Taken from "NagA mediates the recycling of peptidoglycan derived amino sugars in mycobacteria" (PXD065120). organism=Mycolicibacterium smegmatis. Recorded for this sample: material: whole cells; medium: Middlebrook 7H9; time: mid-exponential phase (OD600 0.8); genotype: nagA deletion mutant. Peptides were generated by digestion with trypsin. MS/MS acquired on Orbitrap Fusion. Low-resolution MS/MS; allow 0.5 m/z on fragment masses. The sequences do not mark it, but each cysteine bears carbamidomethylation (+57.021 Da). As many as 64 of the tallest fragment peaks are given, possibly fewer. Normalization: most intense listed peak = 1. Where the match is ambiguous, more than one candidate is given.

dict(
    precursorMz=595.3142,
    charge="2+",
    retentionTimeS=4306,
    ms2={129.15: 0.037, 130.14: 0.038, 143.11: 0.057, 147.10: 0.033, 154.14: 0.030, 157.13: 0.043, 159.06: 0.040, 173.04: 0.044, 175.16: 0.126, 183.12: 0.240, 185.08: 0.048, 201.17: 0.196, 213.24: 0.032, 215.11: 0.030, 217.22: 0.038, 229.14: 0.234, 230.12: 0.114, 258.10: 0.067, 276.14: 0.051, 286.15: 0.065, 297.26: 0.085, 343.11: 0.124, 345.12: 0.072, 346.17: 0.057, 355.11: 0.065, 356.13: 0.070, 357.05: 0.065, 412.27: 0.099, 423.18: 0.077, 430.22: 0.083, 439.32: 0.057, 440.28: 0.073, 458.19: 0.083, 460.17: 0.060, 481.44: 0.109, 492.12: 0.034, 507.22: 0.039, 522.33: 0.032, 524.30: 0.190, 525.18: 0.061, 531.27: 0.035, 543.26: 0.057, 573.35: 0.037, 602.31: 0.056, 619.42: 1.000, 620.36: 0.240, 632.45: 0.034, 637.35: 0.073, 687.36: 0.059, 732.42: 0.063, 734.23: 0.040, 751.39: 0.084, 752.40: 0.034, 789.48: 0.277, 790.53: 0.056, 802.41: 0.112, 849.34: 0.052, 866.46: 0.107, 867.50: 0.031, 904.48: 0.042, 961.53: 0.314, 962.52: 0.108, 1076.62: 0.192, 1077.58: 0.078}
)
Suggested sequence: LDGDGLPFTVR, probability 99%
Elemental formula: C53H84N14O17 | Monoisotopic mass: 1188.6139 Da | Precursor error: -0.0 ppm | Explained intensity: 57% | Cleavages seen: 8 of 10 | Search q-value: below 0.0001 | Protein: 3-phosphoshikimate 1-carboxyvinyltransferase (aroA, I7FZ07) | Protein's organism: Mycolicibacterium smegmatis | Measured neutral mass: 1188.614 Da
Fragment ions:
157.13	y1-H2O
175.16	y1
201.17	a2
229.14	b2
258.10	a3
286.15	b3
430.22	a5
440.28	b5-H2O
458.19	b5
481.44	y9 2+
522.33	y4
543.26	a6
602.31	y5-NH3
619.42	y5
620.36	y5 isotope
732.42	y6
789.48	y7
790.53	y7 isotope
904.48	y8
961.53	y9
962.52	y9 isotope
1076.62	y10
1077.58	y10 isotope